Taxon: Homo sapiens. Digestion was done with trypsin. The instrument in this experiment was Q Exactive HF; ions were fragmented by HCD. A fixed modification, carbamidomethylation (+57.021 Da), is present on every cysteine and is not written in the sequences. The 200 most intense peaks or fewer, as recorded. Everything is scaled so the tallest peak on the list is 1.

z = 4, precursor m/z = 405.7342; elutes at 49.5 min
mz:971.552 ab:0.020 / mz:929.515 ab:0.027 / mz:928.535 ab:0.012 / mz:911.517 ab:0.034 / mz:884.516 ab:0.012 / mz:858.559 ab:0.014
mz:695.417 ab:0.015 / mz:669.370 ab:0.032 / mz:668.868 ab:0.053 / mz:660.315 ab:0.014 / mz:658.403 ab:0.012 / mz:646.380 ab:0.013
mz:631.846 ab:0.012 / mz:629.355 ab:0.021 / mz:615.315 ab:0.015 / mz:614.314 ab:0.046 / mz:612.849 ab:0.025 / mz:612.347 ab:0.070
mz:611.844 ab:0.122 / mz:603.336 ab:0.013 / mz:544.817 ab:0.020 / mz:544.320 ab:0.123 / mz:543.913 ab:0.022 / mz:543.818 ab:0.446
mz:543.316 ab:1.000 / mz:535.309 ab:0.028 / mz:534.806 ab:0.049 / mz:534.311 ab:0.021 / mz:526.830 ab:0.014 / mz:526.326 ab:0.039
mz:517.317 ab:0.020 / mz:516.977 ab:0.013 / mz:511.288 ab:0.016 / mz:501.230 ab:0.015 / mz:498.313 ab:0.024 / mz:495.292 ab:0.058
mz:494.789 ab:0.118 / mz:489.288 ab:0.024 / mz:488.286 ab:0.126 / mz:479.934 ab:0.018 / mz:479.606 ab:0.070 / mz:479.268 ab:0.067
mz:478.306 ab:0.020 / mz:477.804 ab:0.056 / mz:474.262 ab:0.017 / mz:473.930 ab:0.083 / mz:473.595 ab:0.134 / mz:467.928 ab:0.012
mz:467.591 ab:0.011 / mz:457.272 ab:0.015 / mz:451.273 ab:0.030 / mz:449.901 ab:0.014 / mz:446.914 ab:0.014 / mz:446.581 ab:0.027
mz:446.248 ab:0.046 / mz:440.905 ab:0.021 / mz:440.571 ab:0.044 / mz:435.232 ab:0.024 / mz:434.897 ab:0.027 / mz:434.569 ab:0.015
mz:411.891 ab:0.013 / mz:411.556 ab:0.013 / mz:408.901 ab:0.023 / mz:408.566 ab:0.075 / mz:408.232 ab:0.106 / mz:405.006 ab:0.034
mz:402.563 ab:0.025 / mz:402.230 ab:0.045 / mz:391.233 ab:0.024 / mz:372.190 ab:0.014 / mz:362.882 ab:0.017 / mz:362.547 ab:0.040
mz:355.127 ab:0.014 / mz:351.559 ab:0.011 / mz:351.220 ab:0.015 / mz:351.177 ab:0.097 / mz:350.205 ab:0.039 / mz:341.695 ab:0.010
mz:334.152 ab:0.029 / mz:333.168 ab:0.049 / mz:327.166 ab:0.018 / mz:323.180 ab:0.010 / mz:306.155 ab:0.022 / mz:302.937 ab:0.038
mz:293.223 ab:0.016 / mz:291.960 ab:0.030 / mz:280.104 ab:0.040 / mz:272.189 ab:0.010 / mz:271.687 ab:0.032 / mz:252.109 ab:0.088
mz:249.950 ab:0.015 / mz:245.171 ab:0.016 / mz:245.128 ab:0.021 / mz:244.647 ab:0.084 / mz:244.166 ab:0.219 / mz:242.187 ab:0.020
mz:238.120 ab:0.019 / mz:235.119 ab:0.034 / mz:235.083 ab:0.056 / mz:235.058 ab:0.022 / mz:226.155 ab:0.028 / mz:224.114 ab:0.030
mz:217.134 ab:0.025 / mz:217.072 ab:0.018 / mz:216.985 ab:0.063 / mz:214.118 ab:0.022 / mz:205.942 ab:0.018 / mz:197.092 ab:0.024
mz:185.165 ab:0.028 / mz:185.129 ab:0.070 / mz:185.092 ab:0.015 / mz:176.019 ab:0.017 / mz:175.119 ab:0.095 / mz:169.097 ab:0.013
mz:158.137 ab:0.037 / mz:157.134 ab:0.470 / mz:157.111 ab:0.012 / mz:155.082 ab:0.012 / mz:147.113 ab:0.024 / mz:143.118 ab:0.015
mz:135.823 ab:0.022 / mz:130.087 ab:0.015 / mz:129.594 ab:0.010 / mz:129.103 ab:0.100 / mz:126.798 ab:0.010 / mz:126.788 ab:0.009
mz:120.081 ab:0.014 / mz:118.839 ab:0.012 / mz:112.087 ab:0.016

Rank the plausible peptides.
AIVNHPSAALMALRR
Estimated confidence: 99%

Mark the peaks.
543.316 -> y_10++ | 157.134 -> a_2 | 543.818 -> y_10++ iso1 | 544.320 -> y_10++ iso2 | 611.844 -> y_11++ | 494.789 -> y_9++ | 408.232 -> y_11+++ | 351.177 -> internal-VNH | 175.119 -> y_1 | 252.109 -> internal-NH | 408.566 -> y_11+++ iso1 | 185.129 -> b_2 | 612.347 -> y_11++ iso1 | 479.606 -> y_13+++ iso1 | 479.268 -> y_13+++ | 495.292 -> y_9++ iso1 | 668.868 -> y_12++ | 534.806 -> y_10-NH3++ | 446.248 -> y_12+++ | 362.547 -> y_10+++ | 158.137 -> a_2 iso1 | 235.119 -> internal-HP | 669.370 -> y_12++ iso1 | 224.114 -> internal-NH-CO | 451.273 -> y_8++ | 535.309 -> y_10-NH3++ iso1 | 446.581 -> y_12+++ iso1 | 612.849 -> y_11++ iso2 | 498.313 -> y_4-NH3 | 408.901 -> y_11+++ iso2 | 214.118 -> internal-VN | 534.311 -> y_10-H2O++ | 629.355 -> y_5-NH3 | 971.552 -> y_9-NH3 | 544.817 -> y_10++ iso3 | 327.166 -> internal-PSAA | 362.882 -> y_10+++ iso1 | 112.087 -> immonium R-NH3 | 185.092 -> internal-PS | 446.914 -> y_12+++ iso2 | 646.380 -> y_5 | 603.336 -> y_11-NH3++ | 884.516 -> y_8-NH3

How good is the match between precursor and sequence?
The mass error is -0.8 ppm, as the calculated m/z is 405.7345.

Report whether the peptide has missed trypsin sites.
1, located after R14.